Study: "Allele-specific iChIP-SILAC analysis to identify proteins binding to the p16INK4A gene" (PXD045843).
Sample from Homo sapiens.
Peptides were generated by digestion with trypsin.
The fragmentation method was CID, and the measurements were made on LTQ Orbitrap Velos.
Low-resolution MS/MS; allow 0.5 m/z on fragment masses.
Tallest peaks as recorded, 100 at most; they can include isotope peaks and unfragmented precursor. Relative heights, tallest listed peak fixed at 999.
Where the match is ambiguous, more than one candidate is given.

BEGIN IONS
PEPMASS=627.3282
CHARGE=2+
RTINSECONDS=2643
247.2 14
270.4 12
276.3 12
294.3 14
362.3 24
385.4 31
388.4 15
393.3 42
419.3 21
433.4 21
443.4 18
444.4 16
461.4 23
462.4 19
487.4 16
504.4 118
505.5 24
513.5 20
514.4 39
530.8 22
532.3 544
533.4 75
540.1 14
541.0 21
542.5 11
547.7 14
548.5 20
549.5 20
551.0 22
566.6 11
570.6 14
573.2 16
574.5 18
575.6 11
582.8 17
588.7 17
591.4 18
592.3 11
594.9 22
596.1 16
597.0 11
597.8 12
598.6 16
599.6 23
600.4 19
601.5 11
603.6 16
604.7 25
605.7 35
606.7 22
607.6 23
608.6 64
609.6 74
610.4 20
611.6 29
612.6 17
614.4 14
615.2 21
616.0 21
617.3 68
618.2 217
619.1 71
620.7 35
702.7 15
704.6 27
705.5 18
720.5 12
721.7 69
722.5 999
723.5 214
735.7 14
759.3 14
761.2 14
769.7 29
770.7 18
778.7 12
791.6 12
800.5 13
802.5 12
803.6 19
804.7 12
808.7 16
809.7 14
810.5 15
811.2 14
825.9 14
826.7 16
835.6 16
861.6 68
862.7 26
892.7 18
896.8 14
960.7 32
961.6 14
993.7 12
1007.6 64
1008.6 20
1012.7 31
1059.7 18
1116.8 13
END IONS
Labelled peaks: 722.5: y6, 1007.6: y9 +DGI, 362.3: b3 +VFD, 419.3: b4 +G, 532.3: b5 +I, 704.6: y6-H2O, 514.4: b5-H2O, 504.4: y9^2 or a5, 618.2: precursor-H2O^2, 533.4: b5 isotope, 723.5: y6 isotope, 1008.6: y9 isotope
First choice: VFDGIPPPYDK(+6.02) (less likely)